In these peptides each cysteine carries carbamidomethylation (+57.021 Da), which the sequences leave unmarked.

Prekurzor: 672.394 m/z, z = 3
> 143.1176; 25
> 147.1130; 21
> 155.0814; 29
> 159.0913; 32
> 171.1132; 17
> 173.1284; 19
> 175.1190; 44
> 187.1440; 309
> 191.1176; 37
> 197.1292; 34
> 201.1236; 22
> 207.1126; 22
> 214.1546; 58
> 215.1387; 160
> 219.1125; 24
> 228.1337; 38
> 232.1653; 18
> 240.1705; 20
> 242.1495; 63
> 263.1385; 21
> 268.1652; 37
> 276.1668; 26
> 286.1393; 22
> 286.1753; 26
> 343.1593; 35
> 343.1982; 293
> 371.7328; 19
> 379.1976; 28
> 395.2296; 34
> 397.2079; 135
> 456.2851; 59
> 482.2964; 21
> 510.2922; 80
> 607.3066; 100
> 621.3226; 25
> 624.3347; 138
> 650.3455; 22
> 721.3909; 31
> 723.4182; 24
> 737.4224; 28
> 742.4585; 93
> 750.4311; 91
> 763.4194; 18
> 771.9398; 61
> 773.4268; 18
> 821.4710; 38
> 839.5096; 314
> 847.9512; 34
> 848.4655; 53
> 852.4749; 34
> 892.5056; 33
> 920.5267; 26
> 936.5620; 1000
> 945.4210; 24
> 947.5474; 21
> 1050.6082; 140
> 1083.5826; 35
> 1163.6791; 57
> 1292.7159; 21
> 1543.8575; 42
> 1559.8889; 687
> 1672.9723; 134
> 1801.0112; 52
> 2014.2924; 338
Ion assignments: 143.12 GI-CO internal | 155.08 PG internal | 171.11 GI internal | 175.12 y1 | 187.14 a2 | 197.13 b2-H2O | 214.15 LQ-CO internal | 215.14 b2 | 228.13 LN internal | 242.15 LQ internal | 268.17 LPG internal | 343.20 b3 | 371.73 y7^2 | 379.20 PPPS internal | 397.21 PGIE internal | 456.29 b4 | 510.29 PGIEL internal | 624.33 PGIELN internal | 723.42 y14-NH3^2 | 742.46 y7 | 771.94 y15-NH3^2 | 839.51 y8 | 852.47 b8 | 892.51 y17-NH3^2 | 936.56 y9 | 947.55 b9-H2O | 1050.61 y10 | 1163.68 y11 | 1292.72 y12 | 1559.89 y15 | 1672.97 y16 | 1801.01 y17
Possible peptides:
1) TLQLPGIELNPPPSAALKR - 99%
Elemental formula: C91H155N25O26
Intensity explained: 76%

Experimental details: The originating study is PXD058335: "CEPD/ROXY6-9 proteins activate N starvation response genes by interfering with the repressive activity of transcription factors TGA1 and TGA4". Organism: Arabidopsis thaliana. Sample conditions: strain: Col-0; material: root; treatment: biotin 150 µM, 1 h; extract: streptavidin pull-down of biotinylated proteins. The peptides result from digestion with trypsin. These spectra were measured on Q Exactive HF. Where isotope peaks gave a fragment's charge, it was converted to its singly charged m/z.